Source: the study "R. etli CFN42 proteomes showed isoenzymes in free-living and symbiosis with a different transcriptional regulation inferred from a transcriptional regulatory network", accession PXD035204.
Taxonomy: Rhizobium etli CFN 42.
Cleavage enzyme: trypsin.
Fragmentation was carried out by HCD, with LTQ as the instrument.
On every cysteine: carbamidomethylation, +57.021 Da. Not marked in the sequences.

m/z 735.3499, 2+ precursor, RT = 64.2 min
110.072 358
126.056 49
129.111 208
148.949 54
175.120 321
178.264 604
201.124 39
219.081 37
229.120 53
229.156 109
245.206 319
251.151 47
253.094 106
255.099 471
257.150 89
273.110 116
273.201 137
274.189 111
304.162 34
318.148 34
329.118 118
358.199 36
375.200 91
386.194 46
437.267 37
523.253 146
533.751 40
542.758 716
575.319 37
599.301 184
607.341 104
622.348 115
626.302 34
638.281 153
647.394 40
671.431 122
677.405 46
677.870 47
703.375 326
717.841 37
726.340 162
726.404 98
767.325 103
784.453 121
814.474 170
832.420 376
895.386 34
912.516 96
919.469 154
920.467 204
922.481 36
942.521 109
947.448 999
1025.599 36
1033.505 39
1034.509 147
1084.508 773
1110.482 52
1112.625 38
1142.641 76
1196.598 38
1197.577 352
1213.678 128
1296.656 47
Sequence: (ac)-TEIHDEGATVAER
P(correct): 0.99
Formula: C60H96N18O25
Error: +4.0 ppm
Bonds covered: 9 of 12
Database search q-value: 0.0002
Protein match: Probable cytochrome-c oxidase, subunit II protein (RHE_CH00983, Q2KBJ2)
Organism: Rhizobium etli
Neutral mass: 1468.685 Da
Labelled peaks: H immonium 110.072; y1 175.120; int TV 201.124; int IH 251.151; int HD 253.094; b2-18 255.099; b2 273.110; y2 304.162; a3 358.199; y3 375.200; b3 386.194; b4 523.253; y10-18^2 533.751; y10^2 542.758; y5 575.319; y11^2 599.301; b5 638.281; y7 703.375; precursor-18^2 726.340; b6 767.325; y8 832.420; b8 895.386; y9 947.448; y10 1084.508